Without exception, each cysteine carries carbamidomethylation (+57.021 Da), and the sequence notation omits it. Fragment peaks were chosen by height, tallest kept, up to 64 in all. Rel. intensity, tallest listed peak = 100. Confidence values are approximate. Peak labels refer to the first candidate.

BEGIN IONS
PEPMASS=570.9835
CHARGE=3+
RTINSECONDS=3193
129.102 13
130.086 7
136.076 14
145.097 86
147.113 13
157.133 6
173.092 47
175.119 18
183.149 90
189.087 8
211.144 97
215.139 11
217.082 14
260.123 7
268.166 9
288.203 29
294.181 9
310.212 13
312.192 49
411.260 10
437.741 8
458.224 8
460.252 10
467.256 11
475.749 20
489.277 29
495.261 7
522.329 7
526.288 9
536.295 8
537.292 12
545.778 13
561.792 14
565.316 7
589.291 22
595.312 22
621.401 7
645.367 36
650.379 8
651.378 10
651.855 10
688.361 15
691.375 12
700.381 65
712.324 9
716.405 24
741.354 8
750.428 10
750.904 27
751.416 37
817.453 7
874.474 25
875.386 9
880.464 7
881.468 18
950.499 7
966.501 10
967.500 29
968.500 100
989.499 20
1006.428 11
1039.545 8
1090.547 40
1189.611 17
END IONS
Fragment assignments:
175.12,y1
489.28,y4
645.37,y6
716.41,y7
817.45,y8
874.47,y9
437.74,y9^2
989.50,y10
1090.55,y11
545.78,y11^2
1189.61,y12
595.31,y12^2
651.86,y13^2
700.38,y14^2
467.26,y14^3
750.90,y15^2
211.14,b2
312.19,b3
522.33,b5
621.40,b6
691.38,y14-H2O^2
294.18,b3-H2O
183.15,a2
145.10,internal TA-CO
173.09,internal TA
189.09,internal TD-CO
215.14,internal LT
217.08,internal TD
310.21,internal PLV
411.26,internal TPLV
526.29,internal PLVTD
Top hit: PLTPLVTDGTAGVGKER (prob. 99%)
PTMs: none
Matched intensity: 63%
Cleavages seen: 12 of 16
Residues whose order the peaks leave open: P1-L2, G12-V13, G14-E16

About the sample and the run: Species sampled: Methylocystis hydrogenophila. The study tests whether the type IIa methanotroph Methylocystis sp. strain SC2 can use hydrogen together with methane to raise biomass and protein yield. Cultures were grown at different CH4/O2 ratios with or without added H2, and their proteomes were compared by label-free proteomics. Experimental condition: strain: SC2; material: cells. Proteolysis: trypsin. Spectrometer: Q Exactive.